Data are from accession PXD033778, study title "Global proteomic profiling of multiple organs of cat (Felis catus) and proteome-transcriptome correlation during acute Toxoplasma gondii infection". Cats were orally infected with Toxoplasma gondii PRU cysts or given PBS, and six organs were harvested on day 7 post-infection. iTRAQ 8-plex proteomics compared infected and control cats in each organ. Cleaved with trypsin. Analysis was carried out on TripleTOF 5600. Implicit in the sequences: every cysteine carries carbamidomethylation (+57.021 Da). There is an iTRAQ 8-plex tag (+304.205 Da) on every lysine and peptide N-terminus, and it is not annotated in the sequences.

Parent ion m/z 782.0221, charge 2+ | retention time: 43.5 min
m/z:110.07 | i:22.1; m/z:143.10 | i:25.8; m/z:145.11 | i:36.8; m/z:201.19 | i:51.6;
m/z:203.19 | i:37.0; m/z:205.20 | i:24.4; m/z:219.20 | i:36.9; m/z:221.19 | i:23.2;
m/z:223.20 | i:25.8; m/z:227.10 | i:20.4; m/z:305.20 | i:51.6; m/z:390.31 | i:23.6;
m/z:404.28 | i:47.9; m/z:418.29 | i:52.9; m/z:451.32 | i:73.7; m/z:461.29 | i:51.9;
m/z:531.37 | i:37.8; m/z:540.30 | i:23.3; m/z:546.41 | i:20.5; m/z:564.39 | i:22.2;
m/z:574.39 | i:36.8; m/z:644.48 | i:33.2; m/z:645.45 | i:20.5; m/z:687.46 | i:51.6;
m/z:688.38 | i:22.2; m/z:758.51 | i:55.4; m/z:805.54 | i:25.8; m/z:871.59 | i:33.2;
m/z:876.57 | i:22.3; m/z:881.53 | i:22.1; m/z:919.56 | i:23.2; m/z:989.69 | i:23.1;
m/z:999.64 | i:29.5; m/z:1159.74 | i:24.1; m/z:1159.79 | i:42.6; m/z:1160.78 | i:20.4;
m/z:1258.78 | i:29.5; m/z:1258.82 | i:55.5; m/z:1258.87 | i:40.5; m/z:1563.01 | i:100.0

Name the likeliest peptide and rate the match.
VGILAIQLK
Certainty: 0.99

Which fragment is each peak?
{"b1": 404.28, "y1": 451.32, "b3": 574.39, "b4": 687.46, "b5": 758.51, "y4": 805.54, "b6": 871.59, "y5": 876.57, "b7": 999.64, "y8": 1159.79}